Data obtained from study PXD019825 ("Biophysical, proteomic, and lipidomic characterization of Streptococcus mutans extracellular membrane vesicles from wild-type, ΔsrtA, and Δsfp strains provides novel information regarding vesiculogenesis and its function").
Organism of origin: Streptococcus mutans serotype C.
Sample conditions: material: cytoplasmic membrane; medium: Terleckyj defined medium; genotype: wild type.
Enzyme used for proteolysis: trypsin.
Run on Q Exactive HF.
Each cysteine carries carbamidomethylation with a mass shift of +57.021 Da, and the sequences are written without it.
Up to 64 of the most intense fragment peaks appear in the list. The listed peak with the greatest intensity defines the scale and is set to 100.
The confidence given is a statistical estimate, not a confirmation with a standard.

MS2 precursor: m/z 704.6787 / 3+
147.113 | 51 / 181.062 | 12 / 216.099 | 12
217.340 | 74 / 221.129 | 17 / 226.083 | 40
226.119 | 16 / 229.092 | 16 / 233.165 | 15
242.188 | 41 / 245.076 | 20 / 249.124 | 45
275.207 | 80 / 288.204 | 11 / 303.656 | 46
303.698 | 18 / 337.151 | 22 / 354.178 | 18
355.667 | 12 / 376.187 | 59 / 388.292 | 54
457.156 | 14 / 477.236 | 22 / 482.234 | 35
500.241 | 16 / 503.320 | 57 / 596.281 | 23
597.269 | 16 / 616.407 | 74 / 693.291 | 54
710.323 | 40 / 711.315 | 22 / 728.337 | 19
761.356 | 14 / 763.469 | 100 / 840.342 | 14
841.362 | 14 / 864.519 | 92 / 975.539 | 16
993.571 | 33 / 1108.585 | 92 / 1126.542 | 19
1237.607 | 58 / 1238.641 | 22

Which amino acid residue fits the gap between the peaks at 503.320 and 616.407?
Gap 113.087: leucine or isoleucine (L/I), residue mass 113.084.

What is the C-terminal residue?
Lysine (K).

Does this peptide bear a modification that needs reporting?
No modification to report.

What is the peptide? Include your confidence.
ENKQNNFEDETFLDIKK
Confidence: very strong

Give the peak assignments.
147.113 is y1, 275.207 is y2, 388.292 is y3, 503.320 is y4, 616.407 is y5, 763.469 is y6, 864.519 is y7, 993.571 is y8, 1108.585 is y9, 1237.607 is y10, 500.241 is b4, 728.337 is b6, 975.539 is y8-H2O, 226.083 is b2-H2O, 354.178 is b3-H2O, 482.234 is b4-H2O, 596.281 is b5-H2O, 597.269 is b5-NH3, 710.323 is b6-H2O, 711.315 is b6-NH3, 355.667 is b6-H2O²⁺, 216.099 is a2, 221.129 is int(TF-CO), 229.092 is int(NN), 242.188 is int(IK), 245.076 is int(ED), 249.124 is int(TF), 376.187 is int(FLD), 477.236 is int(TFLD)

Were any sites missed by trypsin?
2 missed, following K3 and K16.

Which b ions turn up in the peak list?
b4 and b6.